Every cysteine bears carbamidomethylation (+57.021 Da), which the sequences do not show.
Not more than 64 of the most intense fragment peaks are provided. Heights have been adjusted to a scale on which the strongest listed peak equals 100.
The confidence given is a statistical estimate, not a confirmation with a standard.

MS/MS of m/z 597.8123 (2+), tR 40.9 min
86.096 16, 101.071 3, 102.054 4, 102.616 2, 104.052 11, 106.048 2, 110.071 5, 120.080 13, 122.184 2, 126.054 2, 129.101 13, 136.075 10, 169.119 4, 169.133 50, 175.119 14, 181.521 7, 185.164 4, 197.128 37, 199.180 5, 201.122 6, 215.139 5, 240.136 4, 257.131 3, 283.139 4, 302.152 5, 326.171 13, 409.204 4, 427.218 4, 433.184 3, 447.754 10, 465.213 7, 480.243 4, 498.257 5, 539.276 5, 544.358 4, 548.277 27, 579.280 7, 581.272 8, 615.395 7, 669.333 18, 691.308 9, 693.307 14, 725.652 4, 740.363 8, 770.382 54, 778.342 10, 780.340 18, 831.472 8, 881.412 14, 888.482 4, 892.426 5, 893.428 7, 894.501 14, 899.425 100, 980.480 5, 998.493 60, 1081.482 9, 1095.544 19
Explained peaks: 175.12 [y1]; 669.33 [y5]; 770.38 [y6]; 899.43 [y7]; 998.49 [y8]; 1095.54 [y9]; 548.28 [y9++]; 197.13 [b2]; 581.27 [y4-NH3]; 881.41 [y7-H2O]; 980.48 [y8-H2O]; 539.28 [y9-H2O++]; 169.13 [a2]; 326.17 [internal-PVE]; 427.22 [internal-PVET]; 498.26 [internal-PVETA]; 102.05 [E immonium]; 136.08 [Y immonium]
Peptide candidates:
* VPVETAPYYR (very high, 99%)
Mods: none; Chemical formula: C56H83N13O16; Error: +1.7 ppm; Cleavages seen: 6 of 9; Protein: RFTS domain-containing protein (TGME49_228120, S8GFS8); Residues: 3617-3626; Species: Toxoplasma gondii; Neutral mass: 1193.610 Da; Residues whose order the peaks leave open: A6-Y9

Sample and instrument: The sample analysed here came from Toxoplasma gondii ME49. Proteins were subjected to digestion with trypsin. Tandem mass spectra were obtained on Orbitrap Eclipse.